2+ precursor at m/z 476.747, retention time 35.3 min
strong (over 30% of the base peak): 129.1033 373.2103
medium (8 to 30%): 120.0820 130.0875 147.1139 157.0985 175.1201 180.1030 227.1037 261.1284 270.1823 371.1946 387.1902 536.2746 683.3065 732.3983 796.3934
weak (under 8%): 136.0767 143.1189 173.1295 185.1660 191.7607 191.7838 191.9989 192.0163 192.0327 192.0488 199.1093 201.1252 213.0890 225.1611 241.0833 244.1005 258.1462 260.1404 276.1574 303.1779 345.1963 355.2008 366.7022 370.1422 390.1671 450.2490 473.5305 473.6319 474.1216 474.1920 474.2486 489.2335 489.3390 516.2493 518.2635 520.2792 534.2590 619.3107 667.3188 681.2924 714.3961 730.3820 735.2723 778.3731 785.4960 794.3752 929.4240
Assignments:
147.11 → y1 +K
276.16 → y2 +E
373.21 → y3 +P
520.28 → y4 +F
683.31 → y5 +M(+31.99)
796.39 → y6 +L
157.10 → b2 +GV
270.18 → b3 +L
130.09 → y1-NH3
258.15 → y2-H2O
355.20 → y3-H2O
129.10 → a2
199.11 → PE-CO internal
227.10 → PE internal
120.08 → imm(F)
Assignment: GVLM(+31.99)FPEK
Est. probability: 90%
Modified residues: dioxidation on M4 | Elemental formula: C43H69N9O13S | Intensity explained: 56% | Cleavages seen: 6 of 7 | Species: Homo sapiens

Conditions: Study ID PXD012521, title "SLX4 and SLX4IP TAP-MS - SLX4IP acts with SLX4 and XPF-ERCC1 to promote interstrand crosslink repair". Source organism: Homo sapiens. Conditions of this sample: strain: HEK293T; material: cells; treatment: untreated; extract: tandem affinity purification (streptavidin and S-protein beads). Protease: trypsin. The instrument was Q Exactive, and the fragmentation method was HCD.